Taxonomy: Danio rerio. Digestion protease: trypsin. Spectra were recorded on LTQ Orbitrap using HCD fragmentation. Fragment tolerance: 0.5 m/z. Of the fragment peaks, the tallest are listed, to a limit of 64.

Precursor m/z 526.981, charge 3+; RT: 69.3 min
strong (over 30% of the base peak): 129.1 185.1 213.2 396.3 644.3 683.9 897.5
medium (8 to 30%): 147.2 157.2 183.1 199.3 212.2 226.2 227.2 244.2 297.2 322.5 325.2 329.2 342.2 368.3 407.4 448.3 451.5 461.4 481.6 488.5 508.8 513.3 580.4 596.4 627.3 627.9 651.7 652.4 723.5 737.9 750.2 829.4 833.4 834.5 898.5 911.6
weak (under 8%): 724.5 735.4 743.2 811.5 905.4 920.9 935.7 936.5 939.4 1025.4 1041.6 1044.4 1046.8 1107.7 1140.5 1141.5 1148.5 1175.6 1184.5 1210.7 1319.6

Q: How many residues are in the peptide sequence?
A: The peptide is 15 residues long.

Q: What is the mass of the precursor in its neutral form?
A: Take the m/z, subtract 1.00728, multiply what remains by 3, and you get 1577.921 Da.

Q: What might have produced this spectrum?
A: VIILDKPGVPVGPM(ox)K
Posterior probability: 85%
Lower-ranked matches: VIILDKPGVPVGM(ox)PK, 10%

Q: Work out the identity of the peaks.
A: 147.2 is y1 | 448.3 is y4 | 644.3 is y6 | 743.2 is y7 | 897.5 is y9 | 1025.4 is y10 | 513.3 is y10^2+ | 1140.5 is y11 | 683.9 is y13^2+ | 213.2 is b2 | 935.7 is b9 | 129.1 is y1-H2O | 185.1 is a2 | 627.3 is y12^2+ or y6-NH3 | 898.5 is y9 iso1 | 936.5 is b9 iso1

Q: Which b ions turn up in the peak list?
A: b2 and b9.

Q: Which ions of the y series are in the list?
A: y1, y4, y6, y7, y9, y10, y11 and y13.

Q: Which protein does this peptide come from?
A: Titin isoform X1 (ttn.2, A0AC58GHF7), residues 28522 to 28536.

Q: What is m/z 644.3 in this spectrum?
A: m/z: 644.3 | Ion: y6 | Description: the last 6 residues (PVGPMK), charge 1+